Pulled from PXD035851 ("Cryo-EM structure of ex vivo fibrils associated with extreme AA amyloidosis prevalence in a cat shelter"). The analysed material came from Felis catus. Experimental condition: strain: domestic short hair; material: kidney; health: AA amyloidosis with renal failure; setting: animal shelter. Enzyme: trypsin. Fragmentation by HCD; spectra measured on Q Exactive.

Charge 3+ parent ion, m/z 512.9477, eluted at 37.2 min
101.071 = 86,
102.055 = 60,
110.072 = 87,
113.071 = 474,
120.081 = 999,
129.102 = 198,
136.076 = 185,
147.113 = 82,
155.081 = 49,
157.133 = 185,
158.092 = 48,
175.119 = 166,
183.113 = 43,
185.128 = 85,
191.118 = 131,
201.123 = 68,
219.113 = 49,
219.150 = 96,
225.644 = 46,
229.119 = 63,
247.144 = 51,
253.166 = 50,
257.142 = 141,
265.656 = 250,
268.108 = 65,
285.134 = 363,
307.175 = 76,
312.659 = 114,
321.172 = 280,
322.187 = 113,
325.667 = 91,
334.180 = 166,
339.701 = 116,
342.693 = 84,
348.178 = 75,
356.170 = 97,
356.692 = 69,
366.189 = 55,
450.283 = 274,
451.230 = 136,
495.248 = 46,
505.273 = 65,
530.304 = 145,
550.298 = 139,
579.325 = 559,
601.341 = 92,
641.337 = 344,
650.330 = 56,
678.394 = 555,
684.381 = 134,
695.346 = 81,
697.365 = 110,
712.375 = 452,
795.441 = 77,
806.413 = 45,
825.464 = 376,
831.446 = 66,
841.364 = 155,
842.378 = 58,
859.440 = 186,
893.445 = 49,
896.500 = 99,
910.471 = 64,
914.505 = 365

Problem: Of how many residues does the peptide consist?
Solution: 12 amino acid residues.

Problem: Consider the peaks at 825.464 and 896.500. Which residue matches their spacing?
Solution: The gap amounts to 71.036; the matching residue is alanine (A) at residue mass 71.037.

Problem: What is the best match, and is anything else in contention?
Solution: LRENQAFVEFRK - very strong, 99%

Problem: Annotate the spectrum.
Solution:
101.071: immonium Q
102.055: immonium E
120.081: immonium F
129.102: y1-H2O
147.113: y1
191.118: b3-H2O^2
201.123: int VE-CO
219.113: int AF
219.150: int FV-CO
225.644: y3^2
229.119: int VE
247.144: int FV
253.166: b2-NH3
257.142: b4^2
312.659: b5-NH3^2
321.172: b5^2
339.701: y5^2
348.178: b6-NH3^2
356.692: b6^2
450.283: y3
579.325: y4
641.337: b5
678.394: y5
684.381: a6
695.346: b6-NH3
712.375: b6
825.464: y6
831.446: a7
859.440: b7
896.500: y7

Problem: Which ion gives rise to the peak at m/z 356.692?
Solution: The ion observed at m/z 356.692 is b6^2. It represents the first 6 residues (LRENQA), charge 2+.

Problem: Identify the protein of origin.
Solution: NIPSNAP domain-containing protein (NIPSNAP2, A0ABI7XNY6), residues 144 to 155.

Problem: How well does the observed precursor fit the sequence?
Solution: The m/z calculates to 512.9476, so the error is +0.3 ppm.

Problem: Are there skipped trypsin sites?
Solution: Yes, 2: after R2 and R11.